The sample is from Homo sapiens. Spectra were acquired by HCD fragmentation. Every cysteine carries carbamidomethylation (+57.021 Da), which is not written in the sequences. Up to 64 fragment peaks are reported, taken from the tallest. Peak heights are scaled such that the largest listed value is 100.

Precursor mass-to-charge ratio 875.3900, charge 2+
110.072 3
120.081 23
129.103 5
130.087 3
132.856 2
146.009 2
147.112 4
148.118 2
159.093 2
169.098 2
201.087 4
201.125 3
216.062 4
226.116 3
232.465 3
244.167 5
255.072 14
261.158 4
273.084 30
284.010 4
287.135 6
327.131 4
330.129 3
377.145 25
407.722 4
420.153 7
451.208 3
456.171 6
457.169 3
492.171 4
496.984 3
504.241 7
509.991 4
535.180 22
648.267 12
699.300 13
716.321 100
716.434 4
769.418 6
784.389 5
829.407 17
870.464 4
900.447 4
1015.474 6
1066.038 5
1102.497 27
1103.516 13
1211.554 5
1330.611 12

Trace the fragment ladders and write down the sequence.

With m/z 875.3900 and charge 2+, the precursor has a neutral mass of 1748.765 Da.

Reading from the C-terminal end, the y series starts at water plus a proton (19.018):
y1 147.112: +128.094 = K
y2 261.158: +114.046 = N
y4 504.241: +243.083 = a gap, perhaps D + Q, or E + N, or G + W
y6 716.321: +212.080 = a gap, perhaps D + P
y7 829.407: +113.086 = L/I
y8 900.447: +71.040 = A
y9 1015.474: +115.027 = D
y10 1102.497: +87.023 = S
y12 1330.611: +228.114 = a gap, perhaps D + L/I, or E + V
Step from the last y ion to MH+: 419.16 = residues not identified by this step

b series, N-terminal residue first, counted from a proton (1.007):
b ion 216.062: +215.055 = residues not identified by this step
b ion 273.084: +57.022 = G
b ion 420.153: +147.069 = F
b ion 535.180: +115.027 = D
b ion 648.267: +113.087 = L/I

Sequence with mass gaps: [215.055 Da]GFDLSDAL[212.080 Da][243.083 Da]NK. Each L may be isoleucine.

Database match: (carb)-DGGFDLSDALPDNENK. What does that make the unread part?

The gap of 215.055 is (carb)-DG, calculated 215.054.
The gap of 212.080 is PD, calculated 212.080.
The gap of 243.083 is NE, calculated 243.086.
Whole peptide: calculated 1748.749 Da, measured 1748.765.

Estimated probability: 90%
Peak identities:
F immonium	120.08
y1-H2O	129.10
y1-NH3	130.09
y1	147.11
internal LS	201.13
b2	216.06
b3-H2O	255.07
y2	261.16
b3	273.08
internal PDN	327.13
internal GGFD	377.15
b4	420.15
internal PDNE	456.17
y4	504.24
b5	535.18
b6	648.27
y6-NH3	699.30
y6	716.32
y7	829.41
y8	900.45
y9	1015.47
y10	1102.50
y12	1330.61